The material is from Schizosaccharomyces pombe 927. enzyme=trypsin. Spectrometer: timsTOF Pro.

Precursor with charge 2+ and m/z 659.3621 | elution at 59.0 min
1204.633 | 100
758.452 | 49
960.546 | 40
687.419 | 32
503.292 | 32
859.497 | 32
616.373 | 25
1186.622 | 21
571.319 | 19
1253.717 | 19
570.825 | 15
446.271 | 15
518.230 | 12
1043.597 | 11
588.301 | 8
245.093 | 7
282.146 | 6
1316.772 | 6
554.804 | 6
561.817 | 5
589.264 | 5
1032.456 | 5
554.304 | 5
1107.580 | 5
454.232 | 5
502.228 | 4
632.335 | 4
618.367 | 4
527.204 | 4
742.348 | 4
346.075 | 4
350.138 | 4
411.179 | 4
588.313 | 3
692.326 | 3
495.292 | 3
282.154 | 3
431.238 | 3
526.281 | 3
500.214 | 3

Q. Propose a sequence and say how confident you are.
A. {"IPM[Oxidation]TTAALGGTLR": "99%"}

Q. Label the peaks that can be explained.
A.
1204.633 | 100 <y12>
758.452 | 49 <y8>
960.546 | 40 <y10>
687.419 | 32 <y7>
503.292 | 32 <y5>
859.497 | 32 <y9>
616.373 | 25 <y6>
1186.622 | 21 <y12-H2O>
571.319 | 19 <unknown>
1253.717 | 19 <unknown>
570.825 | 15 <unknown>
446.271 | 15 <y4>
518.230 | 12 <int(PM[Oxidation]TTA)>
1043.597 | 11 <unknown>
588.301 | 8 <unknown>
245.093 | 7 <int(PM[Oxidation])>
282.146 | 6 <unknown>
1316.772 | 6 <unknown>
554.804 | 6 <unknown>
561.817 | 5 <unknown>
589.264 | 5 <int(PM[Oxidation]TTAA)>
1032.456 | 5 <unknown>
554.304 | 5 <unknown>
1107.580 | 5 <y11>
454.232 | 5 <unknown>
502.228 | 4 <unknown>
632.335 | 4 <unknown>
618.367 | 4 <unknown>
527.204 | 4 <unknown>
742.348 | 4 <unknown>
346.075 | 4 <unknown>
350.138 | 4 <int(M[Oxidation]TT)>
411.179 | 4 <unknown>
588.313 | 3 <unknown>
692.326 | 3 <unknown>
495.292 | 3 <unknown>
282.154 | 3 <unknown>
431.238 | 3 <unknown>
526.281 | 3 <unknown>
500.214 | 3 <unknown>